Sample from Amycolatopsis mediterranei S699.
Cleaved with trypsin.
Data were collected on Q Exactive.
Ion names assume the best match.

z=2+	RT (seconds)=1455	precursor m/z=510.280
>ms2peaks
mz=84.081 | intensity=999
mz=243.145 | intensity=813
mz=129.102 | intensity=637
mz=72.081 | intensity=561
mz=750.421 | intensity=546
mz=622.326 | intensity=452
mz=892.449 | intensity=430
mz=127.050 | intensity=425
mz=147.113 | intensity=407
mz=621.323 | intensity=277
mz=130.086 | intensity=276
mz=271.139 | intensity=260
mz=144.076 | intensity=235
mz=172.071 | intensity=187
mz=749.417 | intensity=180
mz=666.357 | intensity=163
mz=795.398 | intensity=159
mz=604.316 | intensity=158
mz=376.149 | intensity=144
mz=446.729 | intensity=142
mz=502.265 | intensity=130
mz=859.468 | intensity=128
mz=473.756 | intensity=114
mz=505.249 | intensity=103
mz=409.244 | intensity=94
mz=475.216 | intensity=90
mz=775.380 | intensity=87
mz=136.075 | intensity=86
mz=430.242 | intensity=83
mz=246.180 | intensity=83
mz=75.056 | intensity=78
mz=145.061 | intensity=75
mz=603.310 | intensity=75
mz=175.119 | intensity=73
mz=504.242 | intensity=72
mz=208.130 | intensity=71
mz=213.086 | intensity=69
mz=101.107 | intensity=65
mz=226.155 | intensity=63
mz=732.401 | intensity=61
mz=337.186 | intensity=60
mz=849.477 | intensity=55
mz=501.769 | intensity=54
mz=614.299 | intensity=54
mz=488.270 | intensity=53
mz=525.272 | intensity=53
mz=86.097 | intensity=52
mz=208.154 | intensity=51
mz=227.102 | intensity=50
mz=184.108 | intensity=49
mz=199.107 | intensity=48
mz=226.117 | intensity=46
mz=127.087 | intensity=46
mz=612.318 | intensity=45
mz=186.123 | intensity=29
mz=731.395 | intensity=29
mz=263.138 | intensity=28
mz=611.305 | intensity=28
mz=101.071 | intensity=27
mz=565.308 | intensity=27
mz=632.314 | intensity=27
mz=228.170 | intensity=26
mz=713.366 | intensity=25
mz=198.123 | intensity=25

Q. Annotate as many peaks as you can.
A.
147.11,y1 +K
246.18,y2 +V
409.24,y3 +Y
621.32,y5 +PD
749.42,y6 +K
172.07,b1 +[Carbamidomethyl]-N
271.14,b2 +V
129.10,y1-H2O
130.09,y1-NH3
228.17,y2-H2O
603.31,y5-H2O
144.08,a1
243.15,a2
501.77,precursor-NH3 2+
376.15,internal PDY
475.22,internal PDYV
504.24,internal KPDY
72.08,imm(V)
84.08,imm(K-NH3)
101.11,imm(K)
136.08,imm(Y)

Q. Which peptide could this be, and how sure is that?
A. [Carbamidomethyl]-NVKPDYVK (good, 85%)

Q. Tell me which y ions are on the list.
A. y1, y2, y3, y5 and y6.

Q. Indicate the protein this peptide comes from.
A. Superoxide dismutase (RAM_43515, A0A9R0P6M6), residues 172 to 179.

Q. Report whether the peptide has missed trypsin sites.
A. No.

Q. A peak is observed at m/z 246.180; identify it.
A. That's y2 at m/z 246.180, in other words the last 2 residues (VK), charge 1+.